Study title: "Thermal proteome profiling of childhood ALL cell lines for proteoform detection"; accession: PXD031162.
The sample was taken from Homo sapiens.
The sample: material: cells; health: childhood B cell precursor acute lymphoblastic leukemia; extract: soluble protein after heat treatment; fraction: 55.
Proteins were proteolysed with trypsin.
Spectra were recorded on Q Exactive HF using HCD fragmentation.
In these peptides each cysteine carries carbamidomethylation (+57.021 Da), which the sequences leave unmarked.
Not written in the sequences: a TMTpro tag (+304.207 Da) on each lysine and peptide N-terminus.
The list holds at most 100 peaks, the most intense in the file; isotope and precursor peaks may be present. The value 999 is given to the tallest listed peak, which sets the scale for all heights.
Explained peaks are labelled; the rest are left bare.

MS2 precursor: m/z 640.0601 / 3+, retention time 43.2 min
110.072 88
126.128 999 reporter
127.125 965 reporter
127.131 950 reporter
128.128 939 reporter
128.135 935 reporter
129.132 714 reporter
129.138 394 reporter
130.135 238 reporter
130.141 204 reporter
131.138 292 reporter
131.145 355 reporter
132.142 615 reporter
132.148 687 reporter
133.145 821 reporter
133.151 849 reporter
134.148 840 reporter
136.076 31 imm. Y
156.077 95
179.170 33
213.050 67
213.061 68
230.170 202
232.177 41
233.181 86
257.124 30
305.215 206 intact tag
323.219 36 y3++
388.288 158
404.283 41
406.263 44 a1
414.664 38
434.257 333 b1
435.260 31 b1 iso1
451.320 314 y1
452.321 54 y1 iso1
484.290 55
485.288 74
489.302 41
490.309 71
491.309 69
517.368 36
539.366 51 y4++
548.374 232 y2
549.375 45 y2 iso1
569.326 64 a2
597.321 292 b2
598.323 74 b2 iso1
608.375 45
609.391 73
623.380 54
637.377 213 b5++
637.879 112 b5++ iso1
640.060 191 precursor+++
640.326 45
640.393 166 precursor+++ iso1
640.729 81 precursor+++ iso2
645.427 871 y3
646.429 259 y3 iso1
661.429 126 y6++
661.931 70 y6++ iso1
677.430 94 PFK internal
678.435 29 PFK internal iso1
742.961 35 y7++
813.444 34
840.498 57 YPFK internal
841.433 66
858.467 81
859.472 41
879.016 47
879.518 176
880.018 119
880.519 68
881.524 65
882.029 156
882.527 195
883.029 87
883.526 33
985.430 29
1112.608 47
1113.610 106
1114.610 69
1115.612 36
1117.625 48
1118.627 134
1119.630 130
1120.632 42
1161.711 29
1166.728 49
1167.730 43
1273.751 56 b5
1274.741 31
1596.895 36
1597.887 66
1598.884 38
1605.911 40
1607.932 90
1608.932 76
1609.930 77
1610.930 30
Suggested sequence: EYPFKPPK [99%]
Intensity explained: 79%; Residues the ladder does not order: P3-F4